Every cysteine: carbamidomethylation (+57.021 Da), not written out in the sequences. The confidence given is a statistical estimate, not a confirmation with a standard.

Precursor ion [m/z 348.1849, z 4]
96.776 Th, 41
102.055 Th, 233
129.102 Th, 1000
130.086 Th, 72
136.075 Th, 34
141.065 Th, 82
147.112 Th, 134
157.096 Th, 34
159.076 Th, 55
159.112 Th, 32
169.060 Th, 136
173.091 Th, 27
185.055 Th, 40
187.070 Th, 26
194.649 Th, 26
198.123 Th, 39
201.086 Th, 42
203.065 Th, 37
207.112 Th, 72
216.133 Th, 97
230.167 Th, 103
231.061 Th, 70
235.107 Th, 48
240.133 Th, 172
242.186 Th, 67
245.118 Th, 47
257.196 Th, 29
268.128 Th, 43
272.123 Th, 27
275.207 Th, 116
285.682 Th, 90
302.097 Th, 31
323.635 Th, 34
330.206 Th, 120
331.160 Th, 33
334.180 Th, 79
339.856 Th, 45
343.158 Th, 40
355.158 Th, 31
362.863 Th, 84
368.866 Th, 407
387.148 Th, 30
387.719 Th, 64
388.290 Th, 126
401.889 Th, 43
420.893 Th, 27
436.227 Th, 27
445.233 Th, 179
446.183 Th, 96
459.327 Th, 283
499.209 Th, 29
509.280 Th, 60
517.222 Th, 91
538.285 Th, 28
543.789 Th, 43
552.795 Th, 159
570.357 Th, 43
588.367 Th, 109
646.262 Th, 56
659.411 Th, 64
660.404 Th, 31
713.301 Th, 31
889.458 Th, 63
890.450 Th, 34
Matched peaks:
- 147.112: y1 +K
- 275.207: y2 +K
- 388.290: y3 +L
- 194.649: y3²⁺
- 459.327: y4 +A
- 230.167: y4²⁺
- 588.367: y5 +E
- 659.411: y6 +A
- 330.206: y6²⁺
- 387.719: y7²⁺ +D
- 889.458: y8 +D
- 445.233: y8²⁺
- 509.280: y9²⁺ +K
- 339.856: y9³⁺
- 552.795: y10²⁺ +S
- 368.866: y10³⁺
- 401.889: y11³⁺ +V
- 420.893: y12³⁺ +G
- 187.070: b2 +EG
- 129.102: y1-H2O
- 130.086: y1-NH3
- 257.196: y2-H2O
- 570.357: y5-H2O
- 285.682: y5-H2O²⁺
- 436.227: y8-H2O²⁺
- 543.789: y10-H2O²⁺
- 169.060: b2-H2O
- 268.128: b3-H2O
- 355.158: b4-H2O
- 713.301: b7-H2O
- 102.055: a1
- 159.076: a2
- 157.096: internal-GV
- 173.091: internal-AE-CO
- 198.123: internal-SK-H2O
- 201.086: internal-AE
- 203.065: internal-DD-CO
- 216.133: internal-SK
- 231.061: internal-DD
- 242.186: internal-LK
- 272.123: internal-AEA
- 302.097: internal-DDA
- 331.160: internal-SKD
- 387.148: internal-DAEA
- 446.183: internal-SKDD
Match: EGVSKDDAEALKK
Chance of being right: 99%
Other contenders: none close
PTMs: none | Calculated monoisotopic mass: 1388.7147 Da | Backbone bonds with an ion: 12 of 12 | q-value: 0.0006 | Order taken from the database: none

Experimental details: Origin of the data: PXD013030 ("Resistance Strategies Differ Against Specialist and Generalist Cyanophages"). Experimental condition: organism: Synechococcus; treatment: cyanophage infection. Digest: trypsin. The peptide ions were fragmented by HCD; the mass spectrometer was Q Exactive.